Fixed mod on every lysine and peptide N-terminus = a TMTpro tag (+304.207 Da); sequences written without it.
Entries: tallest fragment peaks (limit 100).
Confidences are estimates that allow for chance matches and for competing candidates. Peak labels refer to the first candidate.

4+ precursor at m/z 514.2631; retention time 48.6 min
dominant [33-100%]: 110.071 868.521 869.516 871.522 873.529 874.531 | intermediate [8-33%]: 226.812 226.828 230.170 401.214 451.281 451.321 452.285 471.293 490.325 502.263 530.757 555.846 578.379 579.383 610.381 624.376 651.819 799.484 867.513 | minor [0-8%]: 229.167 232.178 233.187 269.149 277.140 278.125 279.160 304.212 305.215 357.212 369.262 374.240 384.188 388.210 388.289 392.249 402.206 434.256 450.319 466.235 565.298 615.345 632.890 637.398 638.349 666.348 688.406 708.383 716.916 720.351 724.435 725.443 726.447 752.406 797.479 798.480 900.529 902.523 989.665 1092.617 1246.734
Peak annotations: 401.214: y_3+, 502.263: y_4+, 615.345: y_5+, 752.406: y_6+, 434.256: b_1+, 565.298: b_2+, 666.348: b_3+, 402.206: b_4++, 466.235: b_6++, 530.757: b_7++, 651.819: b_9++, 720.351: b_10++, 384.188: y_3-NH3+, 638.349: a_3+, 110.071: immonium H, 305.215: whole tag
ID: EMTHAGELEHLTPER (very high)
Modified residues: only the fixed ones; Mass error: +0.5 ppm; Cleavages seen: 10 of 14; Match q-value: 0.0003

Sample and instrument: Protein cleavage by trypsin. Spectrometer: Orbitrap Fusion Lumos.